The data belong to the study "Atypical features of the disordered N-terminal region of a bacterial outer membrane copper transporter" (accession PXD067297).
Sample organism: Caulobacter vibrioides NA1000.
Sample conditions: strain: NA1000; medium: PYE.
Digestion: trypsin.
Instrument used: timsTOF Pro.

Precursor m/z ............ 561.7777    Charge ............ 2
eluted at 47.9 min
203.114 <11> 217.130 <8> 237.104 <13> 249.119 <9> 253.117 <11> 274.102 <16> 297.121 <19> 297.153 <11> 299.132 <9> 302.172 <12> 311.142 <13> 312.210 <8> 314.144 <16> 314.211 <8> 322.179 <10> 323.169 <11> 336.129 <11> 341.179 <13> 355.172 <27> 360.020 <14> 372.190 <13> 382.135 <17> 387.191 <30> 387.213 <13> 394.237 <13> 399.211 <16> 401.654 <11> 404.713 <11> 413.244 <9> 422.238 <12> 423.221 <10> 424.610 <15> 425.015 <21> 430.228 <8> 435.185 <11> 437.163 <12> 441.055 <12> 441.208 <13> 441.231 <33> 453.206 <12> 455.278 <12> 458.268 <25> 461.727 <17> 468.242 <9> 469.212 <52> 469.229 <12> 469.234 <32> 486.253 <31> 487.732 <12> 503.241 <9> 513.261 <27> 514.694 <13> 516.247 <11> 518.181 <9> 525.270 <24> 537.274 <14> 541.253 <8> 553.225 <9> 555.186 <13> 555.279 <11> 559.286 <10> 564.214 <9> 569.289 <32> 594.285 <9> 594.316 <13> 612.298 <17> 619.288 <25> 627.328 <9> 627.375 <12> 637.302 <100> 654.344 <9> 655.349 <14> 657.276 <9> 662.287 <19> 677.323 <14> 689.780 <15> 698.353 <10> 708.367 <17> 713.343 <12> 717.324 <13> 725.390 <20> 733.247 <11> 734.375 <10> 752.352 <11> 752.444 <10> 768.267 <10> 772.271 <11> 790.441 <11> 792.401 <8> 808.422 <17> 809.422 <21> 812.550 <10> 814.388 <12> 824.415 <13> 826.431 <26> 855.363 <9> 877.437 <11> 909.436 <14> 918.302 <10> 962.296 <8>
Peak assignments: 297.121: y2, 469.212: y4, 637.302: y6, 486.253: b5, 654.344: b7, 725.390: b8, 826.431: b9, 619.288: y6-H2O, 468.242: b5-H2O, 808.422: b9-H2O, 274.102: int. GDT
Putative IDs:
  VGDTLPAATFM, doubtful
Measured neutral mass: 1121.541 Da